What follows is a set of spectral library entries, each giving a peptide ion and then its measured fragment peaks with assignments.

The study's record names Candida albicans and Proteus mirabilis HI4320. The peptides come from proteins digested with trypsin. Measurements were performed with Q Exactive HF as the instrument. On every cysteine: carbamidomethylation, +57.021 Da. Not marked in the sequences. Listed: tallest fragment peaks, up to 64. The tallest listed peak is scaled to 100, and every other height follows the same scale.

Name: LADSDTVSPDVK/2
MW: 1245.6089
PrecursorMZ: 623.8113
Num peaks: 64
120.081 49
129.102 100 y1-H2O+
130.086 48 y1-NH3+
136.076 44
143.118 17
147.113 94 y1+
148.061 14
155.081 12
157.134 88 a2+
171.112 16
173.093 12
173.128 12
175.119 59
183.149 60
185.055 11
185.128 63 b2+
187.071 19
201.123 19
203.066 16
211.144 32
213.086 24
216.099 12
216.830 17
219.149 18
228.171 12 y2-H2O+
229.119 17
234.145 16
244.092 21
246.182 68 y2+
247.144 31
251.150 21
252.107 12
267.115 23
270.108 20
272.132 23
278.153 17
282.180 34
294.183 12
300.085 11
300.120 20 int(SPD)
300.156 20 b3+
310.176 26
311.175 13
312.156 18 int(PDV)
314.170 11 y6-NH3++
323.135 14
337.188 16
346.215 13
353.217 20
355.199 12
371.190 19
411.219 13
426.235 12
454.230 18
458.262 55 y4+
497.273 13
508.280 11
525.270 12
545.295 59 y5+
594.267 17
733.350 12
745.412 14 y7+
947.473 15 y9+
1133.521 15 y11+
Confidence in the match: 0.99

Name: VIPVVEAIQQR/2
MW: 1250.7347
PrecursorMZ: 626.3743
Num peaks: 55
120.081 20
120.090 4
121.417 3
129.102 26
130.065 5
130.086 6
131.118 5
136.076 28
141.103 4
142.110 8
143.118 4
147.113 13
157.134 5
158.093 9 y1-NH3+
159.092 11
169.134 100
171.113 5
173.128 6
175.119 29 y1+
185.165 33 a2+
187.144 14
197.128 71
198.089 4
211.142 5
213.159 10 b2+
217.653 8
221.127 4
228.134 4
229.118 4
233.130 4
233.162 5
242.151 9
245.035 4
249.160 9
261.619 4
275.170 4
286.148 6 y2-NH3+
296.197 15 int(PVV)
300.155 9 int(VEA)
302.796 4
358.012 4
414.208 4 y3-NH3+
425.235 5
431.234 11 y3+
496.272 11 int(PVVEA)
544.317 11 y4+
601.267 5
615.355 25 y5+
623.302 11
726.393 4 y6-H2O+
744.400 42 y6+
823.408 5
843.470 69 y7+
942.537 18 y8+
1039.582 29 y9+
Confidence in the match: 0.99

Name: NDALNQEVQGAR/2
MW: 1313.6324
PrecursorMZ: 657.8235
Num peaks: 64
120.081 9
129.102 14
136.062 65
136.073 5
143.045 5
147.113 7
152.057 36
153.041 5
157.061 5
157.134 8
158.093 10 y1-NH3+
175.119 55 y1+
184.073 14
185.057 8
187.145 6
199.145 5
202.083 16 a2+
212.067 6 b2-H2O+
213.051 12 b2-NH3+
216.089 6
223.156 5
228.136 8 int(LN)
230.077 100 b2+
230.114 12
242.076 12
243.108 8 int(NQ)
246.156 5 y2+
246.182 6
250.092 5
255.109 6
258.091 11
266.078 9
273.120 9 a3+
276.102 7
282.145 6
283.104 8 b3-H2O+
284.087 19 b3-NH3+
290.147 9
300.156 11 int(DAL)
301.114 86 b3+
303.176 22 y3+
312.051 10
326.146 11
330.060 5
362.019 7
372.151 6 int(NQE)
413.233 7
414.205 14
431.237 25 y4+
530.305 35 y5+
674.390 6
700.362 9
769.382 5
770.375 9 y7-NH3+
775.433 9
787.404 27 y7+
884.433 14
885.421 9
889.512 6
890.524 9
901.448 67 y8+
912.425 5
1014.536 24 y9+
1085.568 9 y10+
Confidence in the match: 0.99

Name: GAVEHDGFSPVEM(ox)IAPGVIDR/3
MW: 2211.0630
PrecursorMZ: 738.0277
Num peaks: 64
120.081 14 imm F
129.103 11
130.086 5
136.076 7
147.113 5
155.082 9 int(PG)
158.092 5 y1-NH3+
169.097 5 int(AP)
169.134 21 int(PV-CO)
175.119 44 y1+
185.092 5 int(SP)
185.165 5
196.061 7
197.129 14 int(PV)
213.088 7
215.139 6
218.150 4
228.135 6 b3+
233.132 7
243.134 5
253.093 5 int(HD)
254.150 12 int(PGV)
259.075 10 int(EM(ox)-H2O)
273.119 5 y2-NH3+
277.086 12 int(EM(ox))
284.124 5
289.186 4
290.147 5 y2+
325.188 5 int(APGV)
326.171 15 int(PVE)
328.691 6 y6++
344.164 4
372.160 5
386.204 5 y3-NH3+
403.231 17 y3+
404.229 5
473.207 10 int(PVEM(ox))
482.261 5 int(PGVID)
494.236 7 b5+
499.220 4 b10++
516.315 6
526.204 4
551.259 7
559.320 20 y5+
609.262 11 b6+
639.350 6 y6-NH3+
656.373 100 y6+
658.389 8
663.380 7
664.358 5
666.281 7 b7+
727.412 47 y7+
779.368 14
785.357 6 a8+
813.354 13 b8+
840.498 17 y8+
878.436 18
882.374 22 b9-H2O+
900.383 25 b9+
923.530 7 y9-CH4SO+
1052.572 7 y10-CH4SO+
1068.506 4 a11+
1096.507 9 b11+
1225.542 7 b12+
Confidence in the match: 0.99